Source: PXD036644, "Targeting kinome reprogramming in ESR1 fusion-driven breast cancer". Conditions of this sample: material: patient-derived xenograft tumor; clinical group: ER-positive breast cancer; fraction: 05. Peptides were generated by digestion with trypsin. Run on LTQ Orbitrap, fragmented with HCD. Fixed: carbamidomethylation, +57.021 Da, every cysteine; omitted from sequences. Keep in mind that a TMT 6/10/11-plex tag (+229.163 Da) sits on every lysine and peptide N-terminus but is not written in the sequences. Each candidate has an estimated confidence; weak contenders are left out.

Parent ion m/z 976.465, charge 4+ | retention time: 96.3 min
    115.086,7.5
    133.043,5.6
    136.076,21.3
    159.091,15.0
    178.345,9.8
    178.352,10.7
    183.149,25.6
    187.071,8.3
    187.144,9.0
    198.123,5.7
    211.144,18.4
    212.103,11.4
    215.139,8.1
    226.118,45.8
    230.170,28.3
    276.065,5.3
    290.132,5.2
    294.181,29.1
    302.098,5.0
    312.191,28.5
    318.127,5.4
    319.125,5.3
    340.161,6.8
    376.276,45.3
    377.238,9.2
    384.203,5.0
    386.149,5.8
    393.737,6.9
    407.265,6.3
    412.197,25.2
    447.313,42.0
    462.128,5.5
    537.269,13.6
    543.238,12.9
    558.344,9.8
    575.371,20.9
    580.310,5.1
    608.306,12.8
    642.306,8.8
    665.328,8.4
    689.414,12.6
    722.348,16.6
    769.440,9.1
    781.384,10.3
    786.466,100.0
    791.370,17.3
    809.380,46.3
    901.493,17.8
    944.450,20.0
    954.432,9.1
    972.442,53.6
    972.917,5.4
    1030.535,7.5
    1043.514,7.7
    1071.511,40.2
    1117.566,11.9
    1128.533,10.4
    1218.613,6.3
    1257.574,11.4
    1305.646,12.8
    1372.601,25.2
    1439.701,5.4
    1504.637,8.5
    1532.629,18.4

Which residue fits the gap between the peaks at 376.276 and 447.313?
Observed 71.037, residue mass 71.037, matched to alanine (A).

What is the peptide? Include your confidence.
FCAGGSYVGEDCPQWMVPITISTSEDPNQAK, almost certain

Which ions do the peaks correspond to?
Imm-C(cam)	133.043
Imm-Y	136.076
Imm-W	159.091
int(PI-CO)	183.149
int(GE)	187.071
int(IT-CO)	187.144
int(PQ-CO)	198.123
int(PI)	211.144
int(PN)	212.103
int(IT)	215.139
int(PQ)	226.118
tag ion	230.170
int(DC)	276.065
int(WM-CO)	290.132
int(PIT-H2O)	294.181
int(GED)	302.098
int(PIT)	312.191
int(WM)	318.127
int(PNQ)	340.161
y1	376.276
b1	377.238
int(CPQ)	386.149
y5(2+)	393.737
int(PQW)	412.197
y2	447.313
int(GEDC)	462.128
b2	537.269
int(PQWM)	543.238
y3-NH3	558.344
y3	575.371
a3	580.310
b3	608.306
int(PQWMV)	642.306
b4	665.328
y4	689.414
b5	722.348
y5-NH3	769.440
a6	781.384
y5	786.466
b6-H2O	791.370
b6	809.380
y6	901.493
a7	944.450
b7-H2O	954.432
b7	972.442
y7	1030.535
a8	1043.514
b8	1071.511
y8	1117.566
b9	1128.533
y9	1218.613
b10	1257.574
y10	1305.646
b11	1372.601
a12	1504.637
b12	1532.629